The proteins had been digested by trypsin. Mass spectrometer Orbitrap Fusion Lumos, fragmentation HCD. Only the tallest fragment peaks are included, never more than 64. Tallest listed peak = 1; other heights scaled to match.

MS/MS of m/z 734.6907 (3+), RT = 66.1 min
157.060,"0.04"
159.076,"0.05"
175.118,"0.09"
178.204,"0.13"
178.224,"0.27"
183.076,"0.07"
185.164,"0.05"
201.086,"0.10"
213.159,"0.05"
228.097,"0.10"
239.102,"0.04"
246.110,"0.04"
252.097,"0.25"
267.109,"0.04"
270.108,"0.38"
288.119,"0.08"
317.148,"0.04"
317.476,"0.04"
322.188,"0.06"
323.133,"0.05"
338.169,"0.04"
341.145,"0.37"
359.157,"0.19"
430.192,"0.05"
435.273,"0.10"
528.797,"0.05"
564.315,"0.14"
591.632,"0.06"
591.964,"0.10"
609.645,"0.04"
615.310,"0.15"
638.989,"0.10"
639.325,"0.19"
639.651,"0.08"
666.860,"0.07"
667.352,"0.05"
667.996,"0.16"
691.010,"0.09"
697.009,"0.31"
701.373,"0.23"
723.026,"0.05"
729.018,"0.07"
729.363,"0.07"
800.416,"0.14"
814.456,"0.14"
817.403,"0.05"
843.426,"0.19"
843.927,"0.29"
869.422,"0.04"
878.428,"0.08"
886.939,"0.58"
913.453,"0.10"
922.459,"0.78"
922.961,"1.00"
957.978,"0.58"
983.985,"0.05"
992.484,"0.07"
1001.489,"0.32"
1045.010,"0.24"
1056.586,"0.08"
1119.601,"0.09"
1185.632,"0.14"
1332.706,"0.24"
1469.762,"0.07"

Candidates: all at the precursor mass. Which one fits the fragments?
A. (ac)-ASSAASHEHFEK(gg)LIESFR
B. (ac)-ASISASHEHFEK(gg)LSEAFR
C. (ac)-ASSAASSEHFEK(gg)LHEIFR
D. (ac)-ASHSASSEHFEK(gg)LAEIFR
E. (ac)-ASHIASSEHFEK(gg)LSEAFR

Candidate C: (ac)-ASSAASSEHFEK(gg)LHEIFR. Ion matches (b and y): 12 for A, 5 for B, 22 for C, 8 for D and 5 for E.

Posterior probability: 99%
What each peak is:
ion	m/z
int. SA	159.076
y1	175.118
b2-H2O	183.076
b2	201.086
int. SSA-H2O	228.097
int. SSA	246.110
int. EH	267.109
b3-H2O	270.108
b3	288.119
int. SSAA	317.148
y2	322.188
b4-H2O	341.145
b4	359.157
b5	430.192
y3	435.273
y7^2+	528.797
y4	564.315
y15^3+	638.989
y15^3+ isotope	639.325
y9^2+	666.860
y16^3+	667.996
y17^3+	697.009
y5	701.373
p-NH3^3+	729.018
y6	814.456
y12^2+	843.426
y12^2+ isotope	843.927
y13-NH3^2+	878.428
y13^2+	886.939
y14-H2O^2+	913.453
y14^2+	922.459
y14^2+ isotope	922.961
y15^2+	957.978
y16-H2O^2+	992.484
y16^2+	1001.489
y17^2+	1045.010
y7	1056.586
y8	1185.632
y9	1332.706
y10	1469.762